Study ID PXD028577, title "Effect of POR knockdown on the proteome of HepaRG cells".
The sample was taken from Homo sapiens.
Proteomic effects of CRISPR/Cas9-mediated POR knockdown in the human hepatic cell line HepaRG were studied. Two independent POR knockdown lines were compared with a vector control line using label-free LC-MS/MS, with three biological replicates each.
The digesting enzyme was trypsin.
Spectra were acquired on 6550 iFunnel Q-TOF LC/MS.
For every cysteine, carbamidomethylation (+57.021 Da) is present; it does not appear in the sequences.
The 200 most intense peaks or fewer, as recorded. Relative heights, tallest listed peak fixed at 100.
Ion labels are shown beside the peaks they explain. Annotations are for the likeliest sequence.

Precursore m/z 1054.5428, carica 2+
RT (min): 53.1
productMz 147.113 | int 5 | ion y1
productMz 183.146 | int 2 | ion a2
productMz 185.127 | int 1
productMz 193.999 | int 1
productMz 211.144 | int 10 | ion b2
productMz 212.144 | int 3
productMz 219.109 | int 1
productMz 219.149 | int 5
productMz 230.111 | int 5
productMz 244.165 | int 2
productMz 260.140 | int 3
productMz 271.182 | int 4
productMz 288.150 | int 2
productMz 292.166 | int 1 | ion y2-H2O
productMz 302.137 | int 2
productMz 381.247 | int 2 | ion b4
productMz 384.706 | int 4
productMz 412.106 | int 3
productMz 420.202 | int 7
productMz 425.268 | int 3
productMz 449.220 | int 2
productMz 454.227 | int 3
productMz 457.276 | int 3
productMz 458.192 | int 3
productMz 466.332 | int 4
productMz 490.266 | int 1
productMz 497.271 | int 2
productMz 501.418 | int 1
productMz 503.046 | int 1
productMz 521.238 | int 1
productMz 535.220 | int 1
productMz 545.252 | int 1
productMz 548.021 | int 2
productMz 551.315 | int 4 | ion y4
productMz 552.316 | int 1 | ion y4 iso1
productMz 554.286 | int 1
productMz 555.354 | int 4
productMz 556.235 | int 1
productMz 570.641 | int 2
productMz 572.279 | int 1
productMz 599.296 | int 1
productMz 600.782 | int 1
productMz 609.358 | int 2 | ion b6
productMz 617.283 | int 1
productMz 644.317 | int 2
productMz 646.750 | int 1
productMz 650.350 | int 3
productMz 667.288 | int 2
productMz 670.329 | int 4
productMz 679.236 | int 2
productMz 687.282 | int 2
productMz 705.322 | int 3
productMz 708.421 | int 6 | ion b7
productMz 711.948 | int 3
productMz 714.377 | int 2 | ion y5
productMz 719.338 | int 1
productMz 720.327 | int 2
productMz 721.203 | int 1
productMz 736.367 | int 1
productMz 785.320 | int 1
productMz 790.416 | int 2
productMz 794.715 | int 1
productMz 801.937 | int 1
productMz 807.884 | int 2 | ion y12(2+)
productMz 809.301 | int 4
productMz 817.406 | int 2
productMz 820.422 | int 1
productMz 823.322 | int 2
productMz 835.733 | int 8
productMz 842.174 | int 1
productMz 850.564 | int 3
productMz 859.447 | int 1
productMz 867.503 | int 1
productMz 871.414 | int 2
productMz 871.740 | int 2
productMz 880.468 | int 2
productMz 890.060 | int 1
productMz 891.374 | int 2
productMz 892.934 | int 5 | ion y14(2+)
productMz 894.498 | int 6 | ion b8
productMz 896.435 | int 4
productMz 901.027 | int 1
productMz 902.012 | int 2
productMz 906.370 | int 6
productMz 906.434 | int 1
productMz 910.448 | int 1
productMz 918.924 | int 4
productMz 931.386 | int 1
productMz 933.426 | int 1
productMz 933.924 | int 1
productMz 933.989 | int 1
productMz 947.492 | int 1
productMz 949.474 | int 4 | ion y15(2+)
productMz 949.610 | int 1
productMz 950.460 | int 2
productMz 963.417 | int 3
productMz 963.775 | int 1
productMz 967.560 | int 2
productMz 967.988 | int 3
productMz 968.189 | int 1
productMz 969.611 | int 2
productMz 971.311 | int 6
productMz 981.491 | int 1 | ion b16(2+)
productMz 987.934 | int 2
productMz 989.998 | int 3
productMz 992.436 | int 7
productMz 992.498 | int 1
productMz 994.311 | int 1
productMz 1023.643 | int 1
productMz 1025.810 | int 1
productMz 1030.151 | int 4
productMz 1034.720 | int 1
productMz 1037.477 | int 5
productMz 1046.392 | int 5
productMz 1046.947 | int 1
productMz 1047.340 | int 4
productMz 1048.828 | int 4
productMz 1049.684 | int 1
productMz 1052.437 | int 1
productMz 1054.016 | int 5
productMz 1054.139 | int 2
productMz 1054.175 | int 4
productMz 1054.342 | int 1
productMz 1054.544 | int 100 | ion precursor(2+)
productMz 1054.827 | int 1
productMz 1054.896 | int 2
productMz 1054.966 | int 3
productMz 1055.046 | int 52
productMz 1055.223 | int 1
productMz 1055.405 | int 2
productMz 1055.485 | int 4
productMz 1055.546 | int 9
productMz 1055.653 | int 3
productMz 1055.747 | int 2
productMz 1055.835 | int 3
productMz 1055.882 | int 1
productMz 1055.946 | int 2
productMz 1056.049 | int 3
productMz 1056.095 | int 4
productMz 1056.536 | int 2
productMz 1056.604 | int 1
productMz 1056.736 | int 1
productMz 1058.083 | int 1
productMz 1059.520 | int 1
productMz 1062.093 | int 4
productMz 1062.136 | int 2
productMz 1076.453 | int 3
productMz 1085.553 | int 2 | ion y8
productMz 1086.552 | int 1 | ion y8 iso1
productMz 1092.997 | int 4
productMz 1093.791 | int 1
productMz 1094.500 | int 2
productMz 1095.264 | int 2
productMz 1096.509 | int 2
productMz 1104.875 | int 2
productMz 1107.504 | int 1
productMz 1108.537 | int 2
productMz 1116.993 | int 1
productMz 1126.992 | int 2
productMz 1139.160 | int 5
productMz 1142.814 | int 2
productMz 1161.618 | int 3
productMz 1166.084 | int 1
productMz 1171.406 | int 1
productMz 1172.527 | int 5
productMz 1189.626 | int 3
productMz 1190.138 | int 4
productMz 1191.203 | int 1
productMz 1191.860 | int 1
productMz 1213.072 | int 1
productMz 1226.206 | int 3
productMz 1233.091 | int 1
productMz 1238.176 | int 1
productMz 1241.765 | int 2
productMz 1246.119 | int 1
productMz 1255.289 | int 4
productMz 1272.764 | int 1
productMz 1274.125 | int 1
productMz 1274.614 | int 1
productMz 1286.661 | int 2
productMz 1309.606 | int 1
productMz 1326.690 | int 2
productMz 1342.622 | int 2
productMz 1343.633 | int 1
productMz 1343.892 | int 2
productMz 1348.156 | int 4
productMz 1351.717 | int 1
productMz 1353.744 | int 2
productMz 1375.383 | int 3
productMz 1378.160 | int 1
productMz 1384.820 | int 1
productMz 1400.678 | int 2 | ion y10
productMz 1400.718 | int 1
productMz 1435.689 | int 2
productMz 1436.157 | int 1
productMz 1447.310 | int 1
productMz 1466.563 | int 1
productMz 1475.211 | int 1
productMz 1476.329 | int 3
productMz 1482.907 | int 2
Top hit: PLLGIDVWEHAYYLQYK
Posterior probability: 0.99
Explained intensity: 26%; From protein: Superoxide dismutase [Mn], mitochondrial (SOD2, P04179); Protein positions: 178-194; Protein's organism: Homo sapiens; Specificity: one end was not made by the enzyme; Stretches of unproven order: P1-L2, H10-Y12, L14-Y16